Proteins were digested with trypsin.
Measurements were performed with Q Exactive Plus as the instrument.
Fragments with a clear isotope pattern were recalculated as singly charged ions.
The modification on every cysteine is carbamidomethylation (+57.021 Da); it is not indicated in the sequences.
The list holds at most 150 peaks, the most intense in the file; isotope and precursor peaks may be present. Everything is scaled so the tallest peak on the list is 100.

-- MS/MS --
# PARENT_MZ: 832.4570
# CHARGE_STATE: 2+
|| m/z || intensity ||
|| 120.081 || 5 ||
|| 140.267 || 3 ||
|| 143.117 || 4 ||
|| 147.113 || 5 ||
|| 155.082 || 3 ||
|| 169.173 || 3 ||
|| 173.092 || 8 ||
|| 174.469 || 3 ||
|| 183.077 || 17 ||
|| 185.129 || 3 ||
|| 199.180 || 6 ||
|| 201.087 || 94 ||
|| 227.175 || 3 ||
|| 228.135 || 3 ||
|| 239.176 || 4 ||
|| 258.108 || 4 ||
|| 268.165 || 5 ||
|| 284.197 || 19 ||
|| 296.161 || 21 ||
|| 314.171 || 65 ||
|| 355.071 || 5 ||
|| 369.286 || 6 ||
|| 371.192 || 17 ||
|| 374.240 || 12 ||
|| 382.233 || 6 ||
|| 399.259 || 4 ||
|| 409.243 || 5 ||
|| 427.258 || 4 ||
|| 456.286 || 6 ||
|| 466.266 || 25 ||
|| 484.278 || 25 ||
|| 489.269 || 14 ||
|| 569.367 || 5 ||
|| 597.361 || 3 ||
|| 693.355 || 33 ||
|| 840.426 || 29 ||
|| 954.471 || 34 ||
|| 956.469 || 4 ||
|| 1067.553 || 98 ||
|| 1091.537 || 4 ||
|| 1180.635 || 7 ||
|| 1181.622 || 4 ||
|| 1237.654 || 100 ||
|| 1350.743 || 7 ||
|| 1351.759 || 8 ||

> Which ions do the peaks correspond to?
120.081 (immonium F), 147.113 (y1+), 173.092 (a2+), 183.077 (b2-H2O+), 185.129 (internal-AL), 199.180 (internal-LL-CO), 201.087 (b2+), 227.175 (internal-LL), 228.135 (internal-LN), 284.197 (internal-LLG), 296.161 (b3-H2O+), 314.171 (b3+), 374.240 (y3+), 399.259 (a4+), 409.243 (b4-H2O+), 427.258 (b4+), 456.286 (a5+), 466.266 (b5-H2O+), 484.278 (b5+), 489.269 (y4+), 569.367 (a6+), 597.361 (b6+), 693.355 (y6+), 840.426 (y7+), 954.471 (y8+), 1067.553 (y9+), 1180.635 (y10+), 1237.654 (y11+), 1350.743 (y12+)

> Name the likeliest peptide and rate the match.
EALLGILNFGFDNLK - confident, 99%

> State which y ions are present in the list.
y1, y3, y4, y6, y7, y8, y9, y10, y11 and y12.

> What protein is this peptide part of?
GCN5-related N-acetyltransferase (NVIE_016300, A0A060HRS4), residues 121 to 135.

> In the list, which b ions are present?
b2, b3, b4, b5 and b6.